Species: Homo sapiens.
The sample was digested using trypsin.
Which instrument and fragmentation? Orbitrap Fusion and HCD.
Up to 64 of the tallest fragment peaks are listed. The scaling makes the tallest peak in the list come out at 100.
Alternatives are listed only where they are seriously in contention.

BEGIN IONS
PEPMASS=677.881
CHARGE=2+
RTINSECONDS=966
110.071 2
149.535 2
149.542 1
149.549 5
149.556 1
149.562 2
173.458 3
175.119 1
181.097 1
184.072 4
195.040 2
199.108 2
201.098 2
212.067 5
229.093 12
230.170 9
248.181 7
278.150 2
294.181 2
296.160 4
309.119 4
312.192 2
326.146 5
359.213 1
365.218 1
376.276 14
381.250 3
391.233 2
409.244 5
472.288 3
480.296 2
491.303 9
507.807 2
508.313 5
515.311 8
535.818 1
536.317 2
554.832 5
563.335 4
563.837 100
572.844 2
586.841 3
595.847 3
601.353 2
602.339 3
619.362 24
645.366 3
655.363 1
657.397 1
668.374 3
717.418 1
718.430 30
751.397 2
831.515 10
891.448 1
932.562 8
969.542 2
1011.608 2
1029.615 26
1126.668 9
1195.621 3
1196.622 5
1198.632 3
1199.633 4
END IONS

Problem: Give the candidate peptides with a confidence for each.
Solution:
- NNPPTIVQDK(tmt) (prob. 0.99)

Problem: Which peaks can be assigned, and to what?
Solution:
  181.097 internal-PT-H2O
  199.108 internal-PT
  201.098 a2
  212.067 b2-NH3
  229.093 b2
  230.170 intact tag
  278.150 internal-PPT-H2O
  294.181 internal-PTI-H2O
  296.160 internal-PPT
  309.119 b3-NH3
  312.192 internal-PTI
  326.146 b3
  376.276 y1
  409.244 internal-PPTI
  491.303 y2
  508.313 internal-PPTIV
  515.311 y7²⁺
  554.832 y8-H2O²⁺
  563.837 y8²⁺
  601.353 y3-H2O
  602.339 y3-NH3
  619.362 y3
  718.430 y4
  831.515 y5
  932.562 y6
  1011.608 y7-H2O
  1029.615 y7
  1126.668 y8

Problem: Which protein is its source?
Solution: TOM1-like protein 2 (TOM1L2, Q6ZVM7), residues 107 to 116.

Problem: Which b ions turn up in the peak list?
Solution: b2 and b3.

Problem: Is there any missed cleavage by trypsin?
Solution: Zero.